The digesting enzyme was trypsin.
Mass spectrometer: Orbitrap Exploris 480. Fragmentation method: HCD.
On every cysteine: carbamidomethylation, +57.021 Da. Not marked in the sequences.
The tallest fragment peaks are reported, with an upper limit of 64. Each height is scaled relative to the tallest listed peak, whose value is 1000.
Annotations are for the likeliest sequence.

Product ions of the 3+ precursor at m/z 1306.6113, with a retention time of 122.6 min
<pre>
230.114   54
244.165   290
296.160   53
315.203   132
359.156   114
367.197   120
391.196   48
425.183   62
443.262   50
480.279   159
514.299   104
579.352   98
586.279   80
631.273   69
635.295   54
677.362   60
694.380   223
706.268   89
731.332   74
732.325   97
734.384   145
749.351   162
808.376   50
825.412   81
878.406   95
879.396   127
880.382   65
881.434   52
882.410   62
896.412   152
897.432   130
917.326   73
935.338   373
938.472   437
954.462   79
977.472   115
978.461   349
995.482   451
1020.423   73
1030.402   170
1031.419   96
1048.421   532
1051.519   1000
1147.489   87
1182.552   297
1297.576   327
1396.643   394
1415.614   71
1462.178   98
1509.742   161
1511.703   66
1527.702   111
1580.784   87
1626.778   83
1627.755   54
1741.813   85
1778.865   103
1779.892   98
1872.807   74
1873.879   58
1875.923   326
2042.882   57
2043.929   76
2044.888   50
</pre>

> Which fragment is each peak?
mz,ion
244.165,y2 +PK
315.203,y3 +A
443.262,y4 +Q
514.299,y5 +A
677.362,y6 +Y
734.384,y7 +G
897.432,y8 +Y
954.462,y9 +G
1051.519,y10 +P
1182.552,y11 +M
1297.576,y12 +D
1396.643,y13 +V
1509.742,y14 +I
1580.784,y15 +A
1778.865,y17 +PT
1875.923,y18 +P
938.472,y18(2+)
1462.178,y29(2+)
1511.703,y30(2+) +V
230.114,b2 +TQ
359.156,b3 +E
586.279,b5 +LN
749.351,b6 +Y
896.412,b7 +F
995.482,b8 +V
2042.882,b19
881.434,y17-17(2+)
731.332,b6-18
732.325,b6-17
878.406,b7-18
879.396,b7-17
977.472,b8-18
978.461,b8-17
296.160,internal PPT
367.197,internal PPTA
391.196,internal LNY
425.183,internal NYF
480.279,internal PPTAI
579.352,internal PPTAIV

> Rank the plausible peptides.
1. TQELNYFVPDGYSGEGGDLPPTAIVDMPGYGYAQAPK (99%)